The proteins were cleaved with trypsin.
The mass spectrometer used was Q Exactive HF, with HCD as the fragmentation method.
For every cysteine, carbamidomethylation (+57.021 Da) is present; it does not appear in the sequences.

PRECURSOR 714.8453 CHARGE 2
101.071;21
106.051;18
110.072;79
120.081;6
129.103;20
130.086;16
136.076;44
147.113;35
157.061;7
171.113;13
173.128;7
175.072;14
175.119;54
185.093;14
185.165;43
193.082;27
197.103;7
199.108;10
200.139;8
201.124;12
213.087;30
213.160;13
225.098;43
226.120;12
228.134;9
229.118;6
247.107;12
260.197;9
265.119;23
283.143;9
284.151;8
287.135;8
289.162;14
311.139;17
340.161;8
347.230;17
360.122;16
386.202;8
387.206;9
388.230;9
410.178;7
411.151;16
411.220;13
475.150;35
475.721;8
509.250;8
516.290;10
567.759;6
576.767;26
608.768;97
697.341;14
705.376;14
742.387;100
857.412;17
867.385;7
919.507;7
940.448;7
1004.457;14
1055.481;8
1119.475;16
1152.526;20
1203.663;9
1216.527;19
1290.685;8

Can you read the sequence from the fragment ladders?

With a charge of 2+, the precursor at m/z 714.8453 amounts to 1427.676 Da as a neutral molecule.

y series from the C-terminal end, starting value H2O + H+ (19.018):
y1 175.119: +156.101 = R
y2 289.162: +114.043 = N
y3 388.230: +99.068 = V
y4 516.290: +128.060 = Q
y6 742.387: +226.097 = possibly E + P (order not shown)
y7 857.412: +115.025 = D
y8 1004.457: +147.045 = M(+15.99)
y9 1119.475: +115.018 = D
y10 1216.527: +97.052 = P
From the final y ion to the full peptide (MH+): 212.16 = possibly L/I + V (order not shown)

So far the sequence reads [212.16 Da]PDM(ox)D[226.097 Da]QVNR, with masses in place of the unread parts.

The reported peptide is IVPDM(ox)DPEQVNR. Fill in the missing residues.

- IV: calculated 212.152, observed 212.16
- PE: calculated 226.095, observed 226.097
Whole peptide: calculated 1427.671 Da, measured 1427.676.

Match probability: 0.99
Fragment annotation:
y1	175.119
y2	289.162
y3	388.230
y4	516.290
y6	742.387
y7	857.412
y8	1004.457
y9	1119.475
y10	1216.527
y10 2+	608.768
b2	213.160
y8-CH4SO	940.448
y9-CH4SO	1055.481
y10-CH4SO	1152.526
y10-CH4SO 2+	576.767
a2	185.165
int(PDM(ox))	360.122
int(PDM(ox)D)	475.150
Q immonium	101.071
Looks chimeric with: HSANVTEQTISIK (2+), giving y1 147.113, b2 225.098, y2 260.197, y3 347.230, b4 410.178, b5 509.250, y8 919.507, y11 1203.663, y12 1290.685